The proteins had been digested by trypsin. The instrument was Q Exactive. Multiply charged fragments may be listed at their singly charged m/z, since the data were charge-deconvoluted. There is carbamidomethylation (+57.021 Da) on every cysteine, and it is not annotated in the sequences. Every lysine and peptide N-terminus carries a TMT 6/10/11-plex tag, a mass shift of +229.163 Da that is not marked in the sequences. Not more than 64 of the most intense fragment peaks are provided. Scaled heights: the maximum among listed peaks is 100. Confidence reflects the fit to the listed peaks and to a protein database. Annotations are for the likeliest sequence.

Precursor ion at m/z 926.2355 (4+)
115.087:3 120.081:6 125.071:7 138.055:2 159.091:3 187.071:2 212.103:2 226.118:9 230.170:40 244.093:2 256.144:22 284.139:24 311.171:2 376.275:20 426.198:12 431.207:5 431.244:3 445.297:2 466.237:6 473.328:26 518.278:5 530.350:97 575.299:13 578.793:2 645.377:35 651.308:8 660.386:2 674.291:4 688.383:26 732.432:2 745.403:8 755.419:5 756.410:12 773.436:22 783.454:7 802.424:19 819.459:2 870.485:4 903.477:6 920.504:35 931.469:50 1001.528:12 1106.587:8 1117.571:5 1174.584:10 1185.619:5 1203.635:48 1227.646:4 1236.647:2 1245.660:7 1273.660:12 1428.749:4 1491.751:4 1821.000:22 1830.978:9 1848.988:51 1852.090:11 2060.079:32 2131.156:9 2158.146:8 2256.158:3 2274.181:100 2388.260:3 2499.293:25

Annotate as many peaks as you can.
376.28 = y1, 473.33 = y2, 530.35 = y3, 645.38 = y4, 773.44 = y5, 920.50 = y6, 1106.59 = y7, 1203.64 = y8, 1428.75 = y10, 431.24 = b2, 518.28 = b3, 575.30 = b4, 688.38 = b5, 745.40 = b6, 802.42 = b7, 931.47 = b8, 1117.57 = b10, 1174.58 = b11, 1273.66 = b12, 1848.99 = b15, 2060.08 = b17, 2274.18 = b19, 2499.29 = b21, 755.42 = y5-H2O, 756.41 = y5-NH3, 903.48 = y6-NH3, 1185.62 = y8-H2O, 1830.98 = b15-H2O, 2256.16 = b19-H2O, 660.39 = a5, 1245.66 = a12, 1821.00 = a15, 187.07 = int. GE, 212.10 = int. PN, 226.12 = int. PQ, 244.09 = int. QD, 256.14 = int. PW-CO, 284.14 = int. PW, 311.17 = int. PNV, 426.20 = int. PNVD, 431.21 = int. PWF, 445.30 = int. SK, 651.31 = int. PNVDPQ, 674.29 = int. PWFQD, 120.08 = immonium F, 159.09 = immonium W, 230.17 = whole tag

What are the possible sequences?
SNSGLGGEVSGVMSKPNVDPQPWFQDGPK - very strong, 99%

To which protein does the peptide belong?
LIM domain-containing protein 1 (LIMD1, Q9UGP4), residues 314 to 342.